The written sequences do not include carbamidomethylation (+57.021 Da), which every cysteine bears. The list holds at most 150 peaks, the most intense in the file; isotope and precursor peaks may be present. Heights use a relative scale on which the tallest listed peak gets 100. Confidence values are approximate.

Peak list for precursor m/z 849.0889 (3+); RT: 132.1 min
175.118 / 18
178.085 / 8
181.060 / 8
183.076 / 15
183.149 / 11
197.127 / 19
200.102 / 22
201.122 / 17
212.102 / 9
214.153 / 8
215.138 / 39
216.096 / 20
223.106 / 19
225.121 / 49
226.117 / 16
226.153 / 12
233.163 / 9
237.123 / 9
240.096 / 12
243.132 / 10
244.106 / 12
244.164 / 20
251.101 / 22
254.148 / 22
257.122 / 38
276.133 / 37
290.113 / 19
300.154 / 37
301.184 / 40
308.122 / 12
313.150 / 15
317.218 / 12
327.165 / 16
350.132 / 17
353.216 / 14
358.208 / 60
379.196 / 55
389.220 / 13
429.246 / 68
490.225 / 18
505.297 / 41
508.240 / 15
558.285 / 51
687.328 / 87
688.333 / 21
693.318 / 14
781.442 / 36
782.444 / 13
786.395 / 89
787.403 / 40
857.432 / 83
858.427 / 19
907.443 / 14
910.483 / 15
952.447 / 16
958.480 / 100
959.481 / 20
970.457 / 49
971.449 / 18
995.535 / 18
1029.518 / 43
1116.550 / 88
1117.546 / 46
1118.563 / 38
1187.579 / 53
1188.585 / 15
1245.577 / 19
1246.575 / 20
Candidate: YSGVTYADLFQLASATAVEEAGGPK
Confidence in the match: 99%
Calculated mass: 2544.2384 Da
Backbone bonds with an ion: 17 of 24
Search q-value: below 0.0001
Protein: L-ascorbate peroxidase (LOC100784258, I1KAB1)
Location: 173-197
Species: Glycine max
Precursor neutral mass: 2544.245 Da
Peak annotations: [(244.16, "y2"), (301.18, "y3"), (358.21, "y4"), (429.25, "y5"), (558.29, "y6"), (687.33, "y7"), (786.40, "y8"), (857.43, "y9"), (958.48, "y10"), (1029.52, "y11"), (1116.55, "y12"), (1187.58, "y13"), (251.10, "b2"), (308.12, "b3"), (508.24, "b5"), (970.46, "b9"), (1245.58, "b11"), (226.15, "y2-H2O"), (290.11, "b3-H2O"), (490.23, "b5-H2O"), (952.45, "b9-H2O"), (223.11, "a2"), (201.12, "VT internal"), (212.10, "GGP internal"), (276.13, "FQ internal"), (300.15, "ADL internal"), (350.13, "YAD internal"), (389.22, "LFQ internal"), (688.33, "y7 isotope"), (787.40, "y8 isotope"), (959.48, "y10 isotope"), (1117.55, "y12 isotope"), (1188.59, "y13 isotope"), (1246.58, "b11 isotope")]
Another precursor seems to contribute: GLVDSLFQAPQDTGTHYAIMSSYEYLSTGLK [z=4] - y3 317.22, y5 505.30, y7 781.44, y8 910.48

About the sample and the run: The sample material stems from Glycine max. Sample details: material: leaf; setting: growth chamber, vermiculite; time: 28 days after planting. The peptides result from digestion with trypsin. Measurements were performed with Q Exactive HF as the instrument.